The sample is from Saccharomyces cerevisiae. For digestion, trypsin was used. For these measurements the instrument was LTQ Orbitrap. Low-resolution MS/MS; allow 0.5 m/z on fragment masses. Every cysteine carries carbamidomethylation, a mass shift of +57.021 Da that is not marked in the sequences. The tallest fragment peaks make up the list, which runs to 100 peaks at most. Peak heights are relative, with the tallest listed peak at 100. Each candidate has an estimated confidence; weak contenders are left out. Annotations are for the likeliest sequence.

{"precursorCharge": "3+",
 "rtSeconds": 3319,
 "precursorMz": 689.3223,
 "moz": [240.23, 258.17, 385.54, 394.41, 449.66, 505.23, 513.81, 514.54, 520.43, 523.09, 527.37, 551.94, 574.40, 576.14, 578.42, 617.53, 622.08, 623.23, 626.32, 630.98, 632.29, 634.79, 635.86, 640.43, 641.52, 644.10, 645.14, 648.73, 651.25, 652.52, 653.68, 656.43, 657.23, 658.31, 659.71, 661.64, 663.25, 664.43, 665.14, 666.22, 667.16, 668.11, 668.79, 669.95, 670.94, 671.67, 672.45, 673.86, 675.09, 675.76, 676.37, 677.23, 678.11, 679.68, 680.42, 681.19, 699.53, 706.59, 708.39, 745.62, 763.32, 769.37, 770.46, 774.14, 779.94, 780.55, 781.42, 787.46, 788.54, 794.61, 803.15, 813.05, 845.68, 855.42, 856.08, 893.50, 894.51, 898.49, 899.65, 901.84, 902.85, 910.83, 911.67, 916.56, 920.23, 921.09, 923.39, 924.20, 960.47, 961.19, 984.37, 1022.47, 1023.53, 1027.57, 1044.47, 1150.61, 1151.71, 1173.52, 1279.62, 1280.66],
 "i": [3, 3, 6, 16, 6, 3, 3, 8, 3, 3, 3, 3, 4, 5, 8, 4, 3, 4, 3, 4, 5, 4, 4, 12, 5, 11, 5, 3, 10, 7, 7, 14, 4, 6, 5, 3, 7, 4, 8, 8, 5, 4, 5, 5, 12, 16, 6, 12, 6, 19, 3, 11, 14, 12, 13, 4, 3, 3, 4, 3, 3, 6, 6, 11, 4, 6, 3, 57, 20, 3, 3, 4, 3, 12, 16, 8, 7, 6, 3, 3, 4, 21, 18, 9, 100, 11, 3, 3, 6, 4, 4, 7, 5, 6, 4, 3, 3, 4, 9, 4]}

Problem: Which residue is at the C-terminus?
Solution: Lysine, written K.

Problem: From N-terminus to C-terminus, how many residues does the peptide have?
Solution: 16 residues long.

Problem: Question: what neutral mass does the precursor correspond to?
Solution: Using (m/z − 1.00728) × 3, the mass is 2064.945 Da.

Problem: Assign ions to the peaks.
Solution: 527.37 y4, 787.46 y6, 394.41 y6++, 916.56 y7, 1044.47 y8, 1173.52 y9, 644.10 y10++, 708.39 y11++, 774.14 y12++, 855.42 y13++, 920.23 y14++, 656.43 y15+++, 520.43 b4, 651.25 b5, 780.55 b6, 893.50 b7, 1022.47 b8, 1150.61 b9, 1279.62 b10, 640.43 b10++, 960.47 b15++, 769.37 y6-H2O, 898.49 y7-H2O, 578.42 y9-H2O++, 781.42 b6 isotope, 788.54 y6 isotope, 899.65 y7-H2O isotope, 1023.53 b8 isotope, 1280.66 b10 isotope

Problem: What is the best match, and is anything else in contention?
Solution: VKEYMEIEQEPYNEHK (very high, 99%)

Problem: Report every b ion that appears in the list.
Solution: b4, b5, b6, b7, b8, b9, b10 and b15.